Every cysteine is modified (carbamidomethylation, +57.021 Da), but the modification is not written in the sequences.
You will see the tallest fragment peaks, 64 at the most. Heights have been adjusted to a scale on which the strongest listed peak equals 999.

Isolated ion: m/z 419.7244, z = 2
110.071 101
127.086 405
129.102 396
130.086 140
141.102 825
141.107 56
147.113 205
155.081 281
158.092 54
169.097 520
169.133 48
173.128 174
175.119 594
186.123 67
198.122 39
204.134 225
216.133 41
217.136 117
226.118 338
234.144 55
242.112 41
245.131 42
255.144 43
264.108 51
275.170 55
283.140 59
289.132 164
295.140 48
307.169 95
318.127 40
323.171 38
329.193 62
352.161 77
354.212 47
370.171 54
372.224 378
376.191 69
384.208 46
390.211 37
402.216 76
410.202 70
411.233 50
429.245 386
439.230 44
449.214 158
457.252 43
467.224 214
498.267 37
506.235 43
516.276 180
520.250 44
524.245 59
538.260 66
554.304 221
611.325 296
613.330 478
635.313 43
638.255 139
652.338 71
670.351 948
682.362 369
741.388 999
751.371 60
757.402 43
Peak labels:
741.388,y9
670.351,y8
141.102,a2
169.097,b2
613.330,y7
127.086,internal-GP-CO
129.102,y1-H2O
429.245,y5
372.224,y4
226.118,b3
155.081,internal-GP
204.134,y2
467.224,b6
147.113,y1
516.276,y6
449.214,b6-H2O
130.086,y1-NH3
307.169,y7(2+)
652.338,y8-H2O
410.202,b5
186.123,y2-H2O
283.140,internal-GPAG
275.170,y3
354.212,y4-H2O
439.230,a6
635.313,b8
242.112,internal-GPS
198.122,a3
323.171,b4
498.267,y6-H2O
Assignment: PAGPSGPAGK
Match confidence: secure, 99%
Alternative assignments: none found
Formula: C36H59N11O12; Mass error: -0.3 ppm; Intensity explained: 69%; Backbone bonds with an ion: 9 of 9; Protein match: Collagen alpha-2(I) chain (COL1A2, P08123); Measured neutral mass: 837.434 Da

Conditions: Species of origin: Homo sapiens. Conditions of this sample: clinical group: histologically normal; time: adult; material: urinary bladder; extract: basic reversed-phase peptide fractionation; method: basic reversed-phase fractionation, LTQ Orbitrap Elite; fraction: 11. Fragmentation technique: HCD.